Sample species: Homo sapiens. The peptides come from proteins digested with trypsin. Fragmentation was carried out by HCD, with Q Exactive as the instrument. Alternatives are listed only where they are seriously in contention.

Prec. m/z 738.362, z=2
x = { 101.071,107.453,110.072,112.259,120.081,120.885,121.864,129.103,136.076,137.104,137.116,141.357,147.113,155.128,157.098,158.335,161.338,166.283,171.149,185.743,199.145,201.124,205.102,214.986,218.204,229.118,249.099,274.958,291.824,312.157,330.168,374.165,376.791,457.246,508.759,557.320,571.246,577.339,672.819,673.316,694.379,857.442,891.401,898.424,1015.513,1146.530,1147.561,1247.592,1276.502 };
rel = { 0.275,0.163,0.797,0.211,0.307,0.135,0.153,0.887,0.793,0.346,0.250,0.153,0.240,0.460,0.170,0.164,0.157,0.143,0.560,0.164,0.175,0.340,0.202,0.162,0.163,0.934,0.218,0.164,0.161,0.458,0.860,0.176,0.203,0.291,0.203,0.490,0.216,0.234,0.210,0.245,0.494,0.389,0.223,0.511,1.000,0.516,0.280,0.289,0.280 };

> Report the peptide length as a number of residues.
The peptide has 13 residues.

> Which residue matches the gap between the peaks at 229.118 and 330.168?
Observed difference: 101.050. Matching residue: threonine (T). Residue mass: 101.048.

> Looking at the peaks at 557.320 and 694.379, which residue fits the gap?
The two peaks differ by 137.059; this matches histidine (H), residue mass 137.059.

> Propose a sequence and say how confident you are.
IDTMGTYHGMTLK(+8)
Reliability: high
Lower-ranked matches: none close

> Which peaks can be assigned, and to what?
1015.513 y9; 229.118 b2; 330.168 b3; 110.072 imm. H; 136.076 imm. Y; 694.379 y6; 557.320 y5; 155.128 y1; 312.157 b3-H2O; 857.442 y7; 201.124 a2; 1247.592 y11; 137.116 y1-H2O; 673.316 y12-H2O++ iso1; 672.819 y12-H2O++

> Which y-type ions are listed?
y1, y5, y6, y7, y9 and y11.